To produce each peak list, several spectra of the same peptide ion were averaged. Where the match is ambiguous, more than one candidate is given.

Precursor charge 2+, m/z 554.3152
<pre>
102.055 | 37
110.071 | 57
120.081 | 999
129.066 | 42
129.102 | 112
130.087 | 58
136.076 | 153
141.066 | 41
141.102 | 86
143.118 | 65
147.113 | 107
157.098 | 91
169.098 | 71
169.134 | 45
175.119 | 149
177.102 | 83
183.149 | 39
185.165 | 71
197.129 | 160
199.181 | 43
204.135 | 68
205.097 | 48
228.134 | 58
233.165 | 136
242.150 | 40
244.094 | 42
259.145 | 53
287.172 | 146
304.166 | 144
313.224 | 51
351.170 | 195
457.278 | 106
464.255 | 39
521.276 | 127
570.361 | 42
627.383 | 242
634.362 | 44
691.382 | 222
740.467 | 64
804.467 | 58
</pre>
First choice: VGFIGLGIM[Oxidation]GK
How sure: 0.99
Other possibilities: none
Calculated monoisotopic mass: 1106.6158 Da; Protein match: 2-hydroxy-3-oxopropionate reductase (garR, P0ABQ2); Order not shown by the fragments: V1-G2
Fragment matches:
<pre>
102.055 | 37 "unassigned"
110.071 | 57 "unassigned"
120.081 | 999 "imm(F)"
129.066 | 42 "unassigned"
129.102 | 112 "a2"
130.087 | 58 "y1-NH3"
136.076 | 153 "unassigned"
141.066 | 41 "unassigned"
141.102 | 86 "unassigned"
143.118 | 65 "unassigned"
147.113 | 107 "y1"
157.098 | 91 "b2"
169.098 | 71 "unassigned"
169.134 | 45 "unassigned"
175.119 | 149 "unassigned"
177.102 | 83 "int GF-CO"
183.149 | 39 "unassigned"
185.165 | 71 "unassigned"
197.129 | 160 "unassigned"
199.181 | 43 "unassigned"
204.135 | 68 "y2"
205.097 | 48 "int GF"
228.134 | 58 "int GLG"
233.165 | 136 "unassigned"
242.150 | 40 "unassigned"
244.094 | 42 "unassigned"
259.145 | 53 "unassigned"
287.172 | 146 "y3-CH4SO"
304.166 | 144 "b3"
313.224 | 51 "unassigned"
351.170 | 195 "y3"
457.278 | 106 "y5-CH4SO"
464.255 | 39 "y4"
521.276 | 127 "y5"
570.361 | 42 "y6-CH4SO"
627.383 | 242 "y7-CH4SO"
634.362 | 44 "y6"
691.382 | 222 "y7"
740.467 | 64 "y8-CH4SO"
804.467 | 58 "y8"
</pre>

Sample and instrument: The biological material was derived from Escherichia coli. The technique used to fragment the peptides was HCD.